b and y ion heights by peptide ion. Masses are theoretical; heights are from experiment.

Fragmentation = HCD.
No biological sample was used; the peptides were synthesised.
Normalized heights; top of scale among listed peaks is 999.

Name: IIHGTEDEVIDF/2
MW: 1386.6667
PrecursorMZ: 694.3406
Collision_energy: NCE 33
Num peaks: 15
166.09 450 y1+
281.11 679 y2+
364.23 210 b3+
383.69 30 b7++
394.20 40 y3+
421.26 50 b4+
448.21 90 b8++
497.75 30 b9++
522.30 60 b5+
651.35 80 b6+
766.37 210 b7+
895.42 999 b8+
994.48 849 b9+
1107.57 140 b10+
1222.59 60 b11+

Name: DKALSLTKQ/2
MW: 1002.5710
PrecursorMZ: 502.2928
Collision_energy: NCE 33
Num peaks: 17
147.08 999 y1+
244.13 739 b2+
258.14 50 b5++
275.17 579 y2+
315.17 509 b3+
376.22 380 y3+
428.25 270 b4+
429.26 50 b8++
444.78 240 y8++
489.30 150 y4+
515.28 90 b5+
576.34 599 y5+
628.37 100 b6+
689.42 450 y6+
729.41 110 b7+
760.46 629 y7+
857.51 110 b8+

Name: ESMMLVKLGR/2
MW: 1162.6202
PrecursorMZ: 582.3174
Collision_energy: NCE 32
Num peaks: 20
175.12 110 y1+
217.08 220 b2+
232.14 200 y2+
286.70 10 y5++
343.24 110 y6++
345.22 300 y3+
348.12 340 b3+
408.76 210 y7++
473.32 809 y4+
474.28 250 y8++
479.16 110 b4+
517.80 270 y9++
572.39 999 y5+
592.25 50 b5+
685.47 899 y6+
816.51 569 y7+
932.49 20 b8+
947.55 200 y8+
989.52 20 b9+
1034.58 50 y9+

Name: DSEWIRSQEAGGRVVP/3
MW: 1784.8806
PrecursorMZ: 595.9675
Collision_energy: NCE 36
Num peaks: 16
116.07 509 y1+
203.07 180 b2+
215.14 80 y2+
332.11 140 b3+
518.19 50 b4+
578.32 450 y11++
584.35 250 y6+
634.86 769 y12++
655.39 230 y7+
727.90 999 y13++
736.85 120 b13++
784.43 120 y8+
786.38 50 b14++
792.42 430 y14++
835.92 80 b15++
999.52 100 y10+

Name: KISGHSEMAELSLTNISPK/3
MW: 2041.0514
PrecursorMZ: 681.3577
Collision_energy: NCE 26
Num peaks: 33
147.11 41 y1+
244.17 184 y2+
331.20 265 y3+
370.19 82 b7++
430.25 20 y8++
435.71 143 b8++
444.28 41 y4+
471.23 326 b9++
486.79 82 y9++
523.30 61 b5+
535.75 958 b10++
558.32 184 y5+
592.29 775 b11++
635.81 387 b12++
659.37 632 y6+
692.35 143 b13++
739.37 82 b7+
742.87 102 b14++
772.46 387 y7+
799.90 61 b15++
856.44 122 b16++
857.43 82 y16++
859.49 999 y8+
870.41 82 b8+
899.95 82 b17++
900.94 122 y17++
941.45 102 b9+
957.49 102 y18++
972.57 326 y9+
1070.49 245 b10+
1101.61 163 y10+
1172.65 61 y11+
1183.58 61 b11+

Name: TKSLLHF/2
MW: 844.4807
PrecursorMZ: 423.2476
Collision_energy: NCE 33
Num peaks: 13
166.09 80 y1+
230.15 200 b2+
303.15 999 y2+
317.18 30 b3+
340.71 40 b6++
372.72 110 y6++
416.23 200 y3+
430.27 20 b4+
529.31 60 y4+
543.35 60 b5+
616.35 709 y5+
680.41 30 b6+
744.44 50 y6+

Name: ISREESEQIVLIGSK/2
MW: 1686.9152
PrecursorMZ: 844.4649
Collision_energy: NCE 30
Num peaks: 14
147.11 333 y1+
234.14 250 y2+
291.17 999 y3+
404.25 583 y4+
480.23 500 b8++
517.33 500 y5+
536.77 749 b9++
586.30 500 b10++
616.40 250 y6+
959.44 500 b8+
1072.53 583 b9+
1171.60 749 b10+
1284.68 833 b11+
1397.76 500 b12+

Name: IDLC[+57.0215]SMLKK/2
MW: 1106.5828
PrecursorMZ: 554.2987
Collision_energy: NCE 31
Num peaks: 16
147.11 220 y1+
229.12 579 b2+
275.21 190 y2+
342.20 70 b3+
383.70 90 y6++
388.29 120 y3+
440.24 579 y7++
497.76 450 y8++
502.23 20 b4+
519.33 80 y4+
606.36 430 y5+
720.31 110 b6+
766.40 769 y6+
879.48 809 y7+
961.48 20 b8+
994.51 999 y8+

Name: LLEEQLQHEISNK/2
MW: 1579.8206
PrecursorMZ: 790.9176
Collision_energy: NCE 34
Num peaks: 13
147.11 659 y1+
227.18 999 b2+
261.16 210 y2+
348.19 879 y3+
356.22 240 b3+
461.27 240 y4+
590.31 270 y5+
613.32 200 b5+
727.37 569 y6+
968.52 330 y8+
1120.56 490 b9+
1233.65 170 b10+
1354.66 300 y11+

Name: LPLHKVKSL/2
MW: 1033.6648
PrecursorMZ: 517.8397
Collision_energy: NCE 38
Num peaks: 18
110.07 569 Imm-H
132.10 300 y1+
211.14 719 b2+
219.13 519 y2+
324.23 70 b3+
347.23 589 y3+
356.23 709 y6++
408.78 60 b7++
412.77 210 y7++
446.30 220 y4+
452.29 240 b8++
461.30 999 y8++
574.39 549 y5+
589.38 140 b5+
688.45 150 b6+
711.45 879 y6+
824.54 330 y7+
921.59 190 y8+

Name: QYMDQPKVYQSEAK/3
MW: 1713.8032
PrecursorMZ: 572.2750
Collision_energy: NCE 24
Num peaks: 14
147.11 70 y1+
218.15 130 y2+
292.13 60 b2+
363.18 20 y6++
434.22 70 y4+
525.28 619 y9++
538.20 30 b4+
562.28 70 y5+
589.31 210 y10++
646.83 979 y11++
712.35 999 y12++
725.35 170 y6+
793.88 170 y13++
824.41 110 y7+